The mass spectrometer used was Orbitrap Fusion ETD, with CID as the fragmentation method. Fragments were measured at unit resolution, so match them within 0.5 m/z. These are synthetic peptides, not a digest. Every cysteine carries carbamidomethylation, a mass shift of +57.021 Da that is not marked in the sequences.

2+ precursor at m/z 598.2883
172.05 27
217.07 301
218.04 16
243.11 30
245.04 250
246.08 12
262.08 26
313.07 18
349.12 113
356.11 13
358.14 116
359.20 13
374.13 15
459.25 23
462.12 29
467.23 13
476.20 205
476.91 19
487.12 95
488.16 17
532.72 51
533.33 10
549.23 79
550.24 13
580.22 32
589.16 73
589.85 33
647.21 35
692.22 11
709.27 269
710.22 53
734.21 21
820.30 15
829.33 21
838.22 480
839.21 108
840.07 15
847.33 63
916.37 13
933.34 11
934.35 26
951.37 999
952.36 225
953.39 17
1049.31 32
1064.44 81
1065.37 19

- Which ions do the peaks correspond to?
  217.07  a2
245.04  b2
262.08  y2
349.12  y3
358.14  b3
359.20  b3 13C
459.25  a4
462.12  y4
476.20  y8^2
487.12  b4
488.16  b4 13C
532.72  y9^2
549.23  y5
550.24  y5 13C
589.16  precursor-H2O^2
647.21  b5
709.27  y6
710.22  y6 13C
734.21  b6
820.30  y7-H2O
829.33  b7-H2O
838.22  y7
839.21  y7 13C
847.33  b7
916.37  b8-H2O
951.37  y8
952.36  y8 13C
1049.31  b9
1064.44  y9
1065.37  y9 13C

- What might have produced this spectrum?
  MLLECSLSDK [0.99]

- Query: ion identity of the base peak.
  The peak at m/z 951.37 is assigned to y8, which represents the last 8 residues (LECSLSDK), charge 1+.

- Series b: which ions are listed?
  b2, b3, b4, b5, b6, b7 and b9.